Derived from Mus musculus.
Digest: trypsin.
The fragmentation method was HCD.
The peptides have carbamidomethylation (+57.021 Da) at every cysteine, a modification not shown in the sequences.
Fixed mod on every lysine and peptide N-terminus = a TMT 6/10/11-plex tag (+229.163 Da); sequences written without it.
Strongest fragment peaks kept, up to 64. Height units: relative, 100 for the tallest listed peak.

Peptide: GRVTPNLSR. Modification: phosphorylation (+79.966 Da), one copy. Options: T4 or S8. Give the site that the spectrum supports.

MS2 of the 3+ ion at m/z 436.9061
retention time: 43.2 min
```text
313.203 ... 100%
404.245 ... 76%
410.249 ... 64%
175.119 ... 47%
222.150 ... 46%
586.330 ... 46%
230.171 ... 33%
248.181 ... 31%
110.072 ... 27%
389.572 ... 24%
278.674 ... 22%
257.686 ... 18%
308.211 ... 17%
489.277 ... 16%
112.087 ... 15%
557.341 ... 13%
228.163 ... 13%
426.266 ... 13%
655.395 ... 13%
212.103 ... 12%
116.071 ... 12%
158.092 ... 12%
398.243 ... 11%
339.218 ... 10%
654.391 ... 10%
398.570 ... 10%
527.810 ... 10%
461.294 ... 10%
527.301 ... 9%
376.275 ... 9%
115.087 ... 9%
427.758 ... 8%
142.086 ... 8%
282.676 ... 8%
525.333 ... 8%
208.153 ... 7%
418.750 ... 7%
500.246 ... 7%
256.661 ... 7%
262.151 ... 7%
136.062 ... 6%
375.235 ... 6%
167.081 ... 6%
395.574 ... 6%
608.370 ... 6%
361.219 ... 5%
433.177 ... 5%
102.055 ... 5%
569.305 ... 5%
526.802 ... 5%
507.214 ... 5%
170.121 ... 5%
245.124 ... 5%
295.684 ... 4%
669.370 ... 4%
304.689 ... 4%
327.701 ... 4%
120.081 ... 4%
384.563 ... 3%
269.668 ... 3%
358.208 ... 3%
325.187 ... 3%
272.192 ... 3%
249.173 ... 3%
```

The modified residue is T4: GRVT[Phospho]PNLSR. A modification at T4 accounts for y2 at 262.151, y4 at 489.277 and y5 at 586.330, whereas one at S8 does not.

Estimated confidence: very high, 99%
Assignments: 313.203 [b4-H3PO4^2+], 404.245 [precursor-H3PO4^3+], 175.119 [y1], 222.150 [b2^2+], 586.330 [y5], 230.171 [intact tag], 489.277 [y4], 112.087 [immonium R-NH3], 426.266 [b2-NH3], 212.103 [int. PN], 158.092 [y1-NH3], 525.333 [b3-NH3], 418.750 [b6-H3PO4^2+], 262.151 [y2], 375.235 [y3], 569.305 [y5-NH3], 245.124 [y2-NH3], 669.370 [y6-H3PO4], 358.208 [y3-NH3], 325.187 [int. PNL]